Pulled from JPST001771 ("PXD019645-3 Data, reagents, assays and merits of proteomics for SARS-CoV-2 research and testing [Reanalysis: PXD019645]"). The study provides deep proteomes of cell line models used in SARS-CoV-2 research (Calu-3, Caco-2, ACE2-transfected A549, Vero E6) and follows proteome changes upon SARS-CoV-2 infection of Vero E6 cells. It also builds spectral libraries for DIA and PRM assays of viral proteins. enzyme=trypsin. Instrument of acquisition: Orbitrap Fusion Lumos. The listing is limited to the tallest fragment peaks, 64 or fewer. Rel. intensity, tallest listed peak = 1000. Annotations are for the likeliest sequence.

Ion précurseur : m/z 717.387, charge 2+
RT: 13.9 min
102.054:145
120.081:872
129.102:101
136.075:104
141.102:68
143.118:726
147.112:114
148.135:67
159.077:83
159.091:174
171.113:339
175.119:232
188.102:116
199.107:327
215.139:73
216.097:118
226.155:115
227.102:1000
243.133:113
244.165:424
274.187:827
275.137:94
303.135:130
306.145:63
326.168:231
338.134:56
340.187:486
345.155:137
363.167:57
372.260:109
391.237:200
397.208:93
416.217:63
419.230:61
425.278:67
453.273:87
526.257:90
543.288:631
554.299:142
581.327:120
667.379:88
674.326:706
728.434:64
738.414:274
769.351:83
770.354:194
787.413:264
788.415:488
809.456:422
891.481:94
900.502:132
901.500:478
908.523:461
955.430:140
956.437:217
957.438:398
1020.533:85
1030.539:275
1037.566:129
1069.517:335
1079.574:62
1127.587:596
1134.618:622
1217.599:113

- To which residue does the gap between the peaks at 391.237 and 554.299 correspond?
  That is a gap of 163.062, so it matches tyrosine (Y) (residue mass 163.063).

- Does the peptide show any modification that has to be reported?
  Modifications to report: none.

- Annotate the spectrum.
  147.112  y1 +K
244.165  y2 +P
391.237  y3 +F
554.299  y4 +Y
667.379  y5 +L
738.414  y6 +A
809.456  y7 +A
908.523  y8 +V
1037.566  y9 +E
1134.618  y10 +P
171.113  b2 +GL
397.208  b4 +EP
129.102  y1-H2O
226.155  y2-H2O
1020.533  y9-NH3
143.118  a2
340.187  LEP internal
419.230  AALY internal
581.327  PEVAAL internal
102.054  imm. E
120.081  imm. F
136.075  imm. Y

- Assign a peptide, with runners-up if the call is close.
  GLEPEVAALYFPK (confidence 99%)